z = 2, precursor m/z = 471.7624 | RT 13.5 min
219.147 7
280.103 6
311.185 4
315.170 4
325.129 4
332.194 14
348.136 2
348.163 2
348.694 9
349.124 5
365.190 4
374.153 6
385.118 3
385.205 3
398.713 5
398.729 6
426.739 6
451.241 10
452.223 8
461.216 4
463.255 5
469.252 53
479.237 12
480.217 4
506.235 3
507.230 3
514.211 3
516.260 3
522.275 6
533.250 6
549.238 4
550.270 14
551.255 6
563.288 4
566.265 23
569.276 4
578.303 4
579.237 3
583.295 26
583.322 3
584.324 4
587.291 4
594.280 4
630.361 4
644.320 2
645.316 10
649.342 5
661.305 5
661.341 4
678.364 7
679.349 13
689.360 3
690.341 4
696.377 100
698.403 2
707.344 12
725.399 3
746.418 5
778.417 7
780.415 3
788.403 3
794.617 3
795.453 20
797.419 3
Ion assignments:
ion	m/z
y3	332.194
y4	469.252
y5	583.295
y6	696.377
y6 2+	348.694
y7	795.453
b7 2+	398.713
y3-NH3	315.170
y4-H2O	451.241
y4-NH3	452.223
y5-NH3	566.265
y6-NH3	679.349
y7-NH3	778.417
a2	219.147
p-NH3 2+	463.255
internal LNHN	479.237
Putative peptide: FVLNHNAK
Reliability: very strong
Bond coverage: 6 of 7
From protein: Calcineurin-like phosphoesterase (SAMN05444388_102505, A0A1M5JGP1)
Position in protein: 778-785

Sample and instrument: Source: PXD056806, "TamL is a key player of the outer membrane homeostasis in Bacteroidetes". The sample was obtained from Flavobacterium johnsoniae. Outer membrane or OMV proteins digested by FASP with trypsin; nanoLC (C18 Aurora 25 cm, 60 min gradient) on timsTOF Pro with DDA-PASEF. The proteins were cleaved with trypsin. Measured on timsTOF Pro.